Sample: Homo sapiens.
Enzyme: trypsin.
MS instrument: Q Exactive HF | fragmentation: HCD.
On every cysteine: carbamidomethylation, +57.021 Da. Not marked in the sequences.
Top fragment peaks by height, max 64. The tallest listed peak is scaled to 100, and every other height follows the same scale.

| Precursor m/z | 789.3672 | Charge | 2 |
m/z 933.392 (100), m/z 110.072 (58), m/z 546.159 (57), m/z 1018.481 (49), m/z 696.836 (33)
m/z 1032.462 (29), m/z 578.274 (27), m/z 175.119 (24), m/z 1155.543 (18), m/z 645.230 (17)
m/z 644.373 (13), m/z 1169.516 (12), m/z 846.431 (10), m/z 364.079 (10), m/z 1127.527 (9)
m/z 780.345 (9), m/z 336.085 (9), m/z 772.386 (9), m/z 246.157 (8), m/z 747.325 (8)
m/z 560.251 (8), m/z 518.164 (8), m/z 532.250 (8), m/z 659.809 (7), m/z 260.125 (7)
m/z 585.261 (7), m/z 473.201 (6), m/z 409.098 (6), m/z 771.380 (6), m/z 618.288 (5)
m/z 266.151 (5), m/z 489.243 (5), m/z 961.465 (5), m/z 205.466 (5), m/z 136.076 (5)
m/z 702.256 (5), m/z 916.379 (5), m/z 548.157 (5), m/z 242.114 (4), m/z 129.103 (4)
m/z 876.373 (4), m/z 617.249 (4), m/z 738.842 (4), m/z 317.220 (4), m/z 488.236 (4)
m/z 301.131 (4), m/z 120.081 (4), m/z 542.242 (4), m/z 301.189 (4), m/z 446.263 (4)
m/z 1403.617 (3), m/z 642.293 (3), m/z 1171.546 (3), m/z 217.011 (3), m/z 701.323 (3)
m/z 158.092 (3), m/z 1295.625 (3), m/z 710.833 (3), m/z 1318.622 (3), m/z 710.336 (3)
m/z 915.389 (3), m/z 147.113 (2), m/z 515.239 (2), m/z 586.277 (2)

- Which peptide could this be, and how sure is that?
    TGTYHGDSDLQLDR (prob. 99%)

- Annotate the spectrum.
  {"y1+": 175.119, "y5+": 644.373, "y7+": 846.431, "y8+": 961.465, "y9+": 1018.481, "y10+": 1155.543, "y10++": 578.274, "y11+": 1318.622, "y11++": 659.809, "y12++": 710.336, "y13++": 738.842, "b3+": 260.125, "b5+": 560.251, "b13+": 1403.617, "y1-NH3+": 158.092, "y12-H2O++": 701.323, "b3-H2O+": 242.114, "b5-H2O+": 542.242, "a5+": 532.250, "immonium H": 110.072, "immonium Y": 136.076, "y12++ isotope": 710.833}